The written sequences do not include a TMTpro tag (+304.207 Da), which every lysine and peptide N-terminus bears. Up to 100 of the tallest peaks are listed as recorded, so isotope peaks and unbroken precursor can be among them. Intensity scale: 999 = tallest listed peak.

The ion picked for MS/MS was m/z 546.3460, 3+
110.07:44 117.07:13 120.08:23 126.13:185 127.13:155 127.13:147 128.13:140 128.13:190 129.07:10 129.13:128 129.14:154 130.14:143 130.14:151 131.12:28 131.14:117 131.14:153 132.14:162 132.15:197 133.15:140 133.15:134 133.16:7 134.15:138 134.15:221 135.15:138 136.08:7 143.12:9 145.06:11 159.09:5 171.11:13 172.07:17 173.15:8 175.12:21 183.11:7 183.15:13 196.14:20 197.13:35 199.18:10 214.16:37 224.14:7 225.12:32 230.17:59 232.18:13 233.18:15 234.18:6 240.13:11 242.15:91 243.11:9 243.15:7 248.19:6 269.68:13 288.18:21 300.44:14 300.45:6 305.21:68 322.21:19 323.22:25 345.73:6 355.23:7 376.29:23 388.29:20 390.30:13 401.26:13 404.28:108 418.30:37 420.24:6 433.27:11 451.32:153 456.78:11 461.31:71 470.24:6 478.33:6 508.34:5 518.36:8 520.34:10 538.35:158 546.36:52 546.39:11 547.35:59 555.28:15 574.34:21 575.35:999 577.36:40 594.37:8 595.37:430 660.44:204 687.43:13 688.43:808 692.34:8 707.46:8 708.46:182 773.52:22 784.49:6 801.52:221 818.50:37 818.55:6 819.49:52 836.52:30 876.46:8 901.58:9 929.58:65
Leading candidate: VGNILQLGSK (near certain)
Mods: only the fixed ones
Elemental formula: C61[13C]14H131N15[15N]4O20
Mass error: -0.4 ppm
Share of listed intensity explained: 89%
Bond coverage: 9 of 9
From protein: Dystrophin (DMD, P11532)
Organism: Homo sapiens
Order not fixed by the main ion series: none
Annotated peaks:
- internal GS-CO, 117.07
- tag reporter, 126.13
- tag reporter, 127.13
- tag reporter, 127.13
- tag reporter, 128.13
- tag reporter, 128.13
- tag reporter, 129.13
- tag reporter, 129.14
- tag reporter, 130.14
- tag reporter, 130.14
- tag reporter, 131.14
- tag reporter, 131.14
- tag reporter, 132.14
- tag reporter, 132.15
- tag reporter, 133.15
- tag reporter, 133.15
- tag reporter, 133.16
- tag reporter, 134.15
- tag reporter, 134.15
- tag reporter, 135.15
- internal LG-CO, 143.12
- internal GS, 145.06
- internal LG, 171.11
- internal GN, 172.07
- internal LQ-CO, 214.16
- internal LQ, 242.15
- internal LQ M+1, 243.15
- y2(2+), 269.68
- intact tag, 305.21
- y4-H2O(2+), 345.73
- internal ILQ, 355.23
- a1, 376.29
- b1, 404.28
- y1, 451.32
- b2, 461.31
- y2-H2O, 520.34
- y2, 538.35
- b3, 575.35
- y3-H2O, 577.36
- y3, 595.37
- a4, 660.44
- b4, 688.43
- y4, 708.46
- a5, 773.52
- b5-NH3, 784.49
- b5, 801.52
- y5-H2O, 818.50
- y5-NH3, 819.49
- y5, 836.52
- a6, 901.58
- b6, 929.58

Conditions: The biological material was derived from Homo sapiens. Proteolysis: trypsin. The data come from Q Exactive HF-X. Multiply charged fragments may be listed at their singly charged m/z, since the data were charge-deconvoluted.